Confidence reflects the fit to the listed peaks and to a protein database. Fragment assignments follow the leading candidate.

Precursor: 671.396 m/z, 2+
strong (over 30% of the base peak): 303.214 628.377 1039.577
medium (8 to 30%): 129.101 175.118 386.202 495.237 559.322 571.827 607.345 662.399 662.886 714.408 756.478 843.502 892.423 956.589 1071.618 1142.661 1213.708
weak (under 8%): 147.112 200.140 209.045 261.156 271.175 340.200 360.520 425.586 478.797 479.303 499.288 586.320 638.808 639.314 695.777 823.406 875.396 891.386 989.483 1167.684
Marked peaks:
175.118 → y1 +R
303.214 → y2 +K
628.377 → y5 +PID
756.478 → y6 +K
843.502 → y7 +S
956.589 → y8 +L
478.797 → y8++
1071.618 → y9 +D
1142.661 → y10 +A
571.827 → y10++
1213.708 → y11 +A
607.345 → y11++
200.140 → b2 +KA
271.175 → b3 +A
386.202 → b4 +D
499.288 → b5 +L
586.320 → b6 +S
714.408 → b7 +K
1039.577 → b10 +PID
1167.684 → b11 +K
662.399 → precursor-H2O++
662.886 → precursor-NH3++
479.303 → y8++ 13C
ID: KAADLSKPIDKR
Est. probability: 99%
Next best: none
Molecular formula: C58H104N18O18 | Share of listed intensity explained: 80% | Bond coverage: 9 of 11 | Observed mass: 1340.777 Da

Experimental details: Recorded for this sample: run type: standard. Ions fragmented via HCD. These are synthetic peptides, not a digest.